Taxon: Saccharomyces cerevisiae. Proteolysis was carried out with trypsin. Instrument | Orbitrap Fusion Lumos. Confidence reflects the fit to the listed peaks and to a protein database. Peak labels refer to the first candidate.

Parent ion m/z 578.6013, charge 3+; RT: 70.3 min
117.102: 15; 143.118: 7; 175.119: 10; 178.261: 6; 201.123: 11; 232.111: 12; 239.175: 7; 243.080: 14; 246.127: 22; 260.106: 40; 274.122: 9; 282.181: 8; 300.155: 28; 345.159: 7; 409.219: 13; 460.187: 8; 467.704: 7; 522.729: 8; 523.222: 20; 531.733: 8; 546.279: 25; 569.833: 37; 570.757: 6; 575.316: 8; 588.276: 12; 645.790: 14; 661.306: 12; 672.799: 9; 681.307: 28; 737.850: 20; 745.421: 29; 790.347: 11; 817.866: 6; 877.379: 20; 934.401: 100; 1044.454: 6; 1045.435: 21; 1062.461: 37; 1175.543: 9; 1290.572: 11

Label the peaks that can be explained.
175.119 y1 +R
409.219 y3 +SF
546.279 y4 +H
661.306 y5 +D
790.347 y6 +E
877.379 y7 +S
934.401 y8 +G
467.704 y8^2
1062.461 y9 +Q
531.733 y9^2
1175.543 y10 +L
588.276 y10^2
1290.572 y11 +D
645.790 y11^2
681.307 y12^2 +A
737.850 y13^2 +L
817.866 y14^2 +C(+57.02)
260.106 b2 +VC(+57.02)
1044.454 y9-H2O
1045.435 y9-NH3
522.729 y9-H2O^2
523.222 y9-NH3^2
672.799 y12-NH3^2
232.111 a2
246.127 int(C(+57.02)L-CO)
274.122 int(C(+57.02)L)
300.155 int(LAD)
345.159 int(C(+57.02)LA)
460.187 int(C(+57.02)LAD)

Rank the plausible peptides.
1) VC(+57.02)LADLQGSEDHSFR: confident, 99%